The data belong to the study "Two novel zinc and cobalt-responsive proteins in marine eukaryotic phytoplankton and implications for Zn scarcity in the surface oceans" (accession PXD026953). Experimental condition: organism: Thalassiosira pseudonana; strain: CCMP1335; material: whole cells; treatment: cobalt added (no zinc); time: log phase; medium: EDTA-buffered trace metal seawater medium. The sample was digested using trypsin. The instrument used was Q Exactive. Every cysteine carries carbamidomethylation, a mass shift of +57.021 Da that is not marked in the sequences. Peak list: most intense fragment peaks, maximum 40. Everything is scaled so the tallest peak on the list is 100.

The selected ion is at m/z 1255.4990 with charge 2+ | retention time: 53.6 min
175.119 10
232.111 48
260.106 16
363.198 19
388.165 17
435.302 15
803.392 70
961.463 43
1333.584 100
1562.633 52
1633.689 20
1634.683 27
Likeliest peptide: CVQDCDVAGGDPCDGTPDDLSTR
Certainty: 90%
PTMs: only the fixed ones; Formula: C96H152N30O43S3; Precursor error: +1.7 ppm; Share of listed intensity explained: 97%; Order not shown by the fragments: C1-V2, D4-V7, G9-D11, P12-D14, G15-T16, P17-L20, S21-T22
What each peak is:
  1333.58 y12
  803.39 y7
  1562.63 y15
  232.11 a2
  961.46 y9
  1634.68 y16 isotope
  1633.69 y16
  363.20 y3
  388.17 b3
  260.11 b2
  175.12 y1